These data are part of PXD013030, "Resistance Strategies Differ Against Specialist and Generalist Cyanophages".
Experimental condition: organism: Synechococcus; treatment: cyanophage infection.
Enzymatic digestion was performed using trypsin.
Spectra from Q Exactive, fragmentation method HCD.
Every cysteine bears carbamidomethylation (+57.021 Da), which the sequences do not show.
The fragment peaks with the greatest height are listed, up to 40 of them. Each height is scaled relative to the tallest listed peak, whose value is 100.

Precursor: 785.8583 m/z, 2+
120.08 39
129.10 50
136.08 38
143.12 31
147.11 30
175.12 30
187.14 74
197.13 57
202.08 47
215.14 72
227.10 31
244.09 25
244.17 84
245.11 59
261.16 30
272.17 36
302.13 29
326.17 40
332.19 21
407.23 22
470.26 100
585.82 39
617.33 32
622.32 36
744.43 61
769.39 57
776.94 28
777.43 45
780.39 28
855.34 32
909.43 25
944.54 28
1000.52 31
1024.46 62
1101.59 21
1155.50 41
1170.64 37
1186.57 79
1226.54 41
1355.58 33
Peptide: SNEDQDIFSQLM(+15.99)K
Probability correct: 0.90
Modified residues: oxidation on M12
Formula: C65H103N17O26S
Share of listed intensity explained: 17%
Cleavages seen: 5 of 12
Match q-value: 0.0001
Precursor neutral mass: 1569.702 Da
Residues whose order the peaks leave open: S1-N2, E3-I7, S9-Q10, L11-M12
Identified fragments:
120.08 39 Imm-F
129.10 50 y1-H2O
136.08 38 unassigned
143.12 31 unassigned
147.11 30 y1
175.12 30 unassigned
187.14 74 unassigned
197.13 57 unassigned
202.08 47 b2
215.14 72 unassigned
227.10 31 unassigned
244.09 25 unassigned
244.17 84 unassigned
245.11 59 unassigned
261.16 30 unassigned
272.17 36 unassigned
302.13 29 unassigned
326.17 40 unassigned
332.19 21 unassigned
407.23 22 y3
470.26 100 unassigned
585.82 39 unassigned
617.33 32 unassigned
622.32 36 y5
744.43 61 unassigned
769.39 57 y6
776.94 28 unassigned
777.43 45 unassigned
780.39 28 unassigned
855.34 32 unassigned
909.43 25 unassigned
944.54 28 unassigned
1000.52 31 unassigned
1024.46 62 unassigned
1101.59 21 unassigned
1155.50 41 unassigned
1170.64 37 unassigned
1186.57 79 unassigned
1226.54 41 unassigned
1355.58 33 unassigned